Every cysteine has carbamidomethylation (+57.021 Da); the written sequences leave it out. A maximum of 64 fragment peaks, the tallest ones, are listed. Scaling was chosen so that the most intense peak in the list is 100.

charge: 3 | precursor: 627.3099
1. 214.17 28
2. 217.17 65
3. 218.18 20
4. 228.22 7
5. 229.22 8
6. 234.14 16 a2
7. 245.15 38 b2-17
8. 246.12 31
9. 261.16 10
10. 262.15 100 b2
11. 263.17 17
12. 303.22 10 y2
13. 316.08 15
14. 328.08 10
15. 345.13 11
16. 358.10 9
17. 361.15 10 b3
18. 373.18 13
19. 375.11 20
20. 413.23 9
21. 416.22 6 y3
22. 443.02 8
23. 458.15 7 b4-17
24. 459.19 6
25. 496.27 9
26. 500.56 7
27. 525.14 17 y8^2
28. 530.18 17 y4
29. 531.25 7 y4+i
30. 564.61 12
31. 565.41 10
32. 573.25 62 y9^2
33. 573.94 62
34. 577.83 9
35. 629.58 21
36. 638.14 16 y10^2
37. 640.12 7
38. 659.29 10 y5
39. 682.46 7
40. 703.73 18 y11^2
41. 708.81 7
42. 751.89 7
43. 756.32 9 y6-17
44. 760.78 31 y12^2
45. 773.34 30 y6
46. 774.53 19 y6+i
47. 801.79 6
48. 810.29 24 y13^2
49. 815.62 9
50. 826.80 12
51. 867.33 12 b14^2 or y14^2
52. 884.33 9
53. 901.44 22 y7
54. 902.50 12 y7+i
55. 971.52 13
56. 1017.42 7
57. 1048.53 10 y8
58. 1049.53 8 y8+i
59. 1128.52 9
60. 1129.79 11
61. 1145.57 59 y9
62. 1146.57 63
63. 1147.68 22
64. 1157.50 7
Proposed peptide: FNVNMEPFQNENIRK
Confidence: firm
Other possibilities: none
Monoisotopic mass: 1878.9047 Da
Precursor mass error: +1.7 ppm
Share of listed intensity explained: 48%
Bond coverage: 12 of 14
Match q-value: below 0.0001
Order not fixed by the main ion series: F1-N2, R14-K15

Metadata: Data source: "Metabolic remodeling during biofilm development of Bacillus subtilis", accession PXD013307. Sample from Bacillus subtilis subsp. subtilis NCIB 3610 = ATCC 6051 = DSM 10. The sample: strain: NCIB 3610; material: pellicle biofilm cells; time: 28 h. Protease: trypsin. The spectra were recorded with HCD fragmentation. Fragment tolerance: 0.5 m/z.